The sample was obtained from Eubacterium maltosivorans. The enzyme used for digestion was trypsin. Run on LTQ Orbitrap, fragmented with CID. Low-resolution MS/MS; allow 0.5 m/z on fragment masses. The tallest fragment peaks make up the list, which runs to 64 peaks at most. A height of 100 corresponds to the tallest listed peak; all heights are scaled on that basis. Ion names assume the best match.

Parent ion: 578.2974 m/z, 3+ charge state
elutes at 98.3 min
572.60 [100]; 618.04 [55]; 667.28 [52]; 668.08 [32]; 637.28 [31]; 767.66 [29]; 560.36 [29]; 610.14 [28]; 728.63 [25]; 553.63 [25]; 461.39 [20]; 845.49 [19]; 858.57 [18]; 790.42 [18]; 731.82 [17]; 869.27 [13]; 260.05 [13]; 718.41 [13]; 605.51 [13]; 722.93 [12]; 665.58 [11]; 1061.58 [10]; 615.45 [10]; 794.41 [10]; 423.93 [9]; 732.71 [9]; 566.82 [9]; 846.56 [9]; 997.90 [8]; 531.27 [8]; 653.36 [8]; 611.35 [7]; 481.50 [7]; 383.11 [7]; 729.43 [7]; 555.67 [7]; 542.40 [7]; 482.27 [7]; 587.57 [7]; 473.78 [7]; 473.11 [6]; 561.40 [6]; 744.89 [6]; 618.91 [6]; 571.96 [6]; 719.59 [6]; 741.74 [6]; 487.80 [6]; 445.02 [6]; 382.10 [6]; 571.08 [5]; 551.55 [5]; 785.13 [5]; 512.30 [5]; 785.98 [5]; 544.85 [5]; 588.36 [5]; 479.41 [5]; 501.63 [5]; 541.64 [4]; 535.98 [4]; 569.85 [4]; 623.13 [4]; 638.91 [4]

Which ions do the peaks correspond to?
y2 260.05 | b4-H2O 382.10 | y7^2+ 423.93 | y8^2+ 487.80 | y9^2+ 553.63 | parent-H2O^3+ 572.60 | y5 605.51 | y10^2+ 618.04 | y11^2+ 667.28 | y6 718.41 | y6 iso1 719.59 | y12-H2O^2+ 722.93 | b13-H2O^2+ 728.63 | y12^2+ 731.82 | y13^2+ 767.66

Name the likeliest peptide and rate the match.
#1 QAAEVEMQKIESELK (0.99)

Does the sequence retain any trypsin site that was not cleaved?
Missed cleavages: 1; C-terminal to K9.

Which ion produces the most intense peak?
Identity of m/z 572.60: parent-H2O^3+ - the whole peptide after loss of water.

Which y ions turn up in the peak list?
y2, y5, y6, y7, y8, y9, y10, y11, y12 and y13.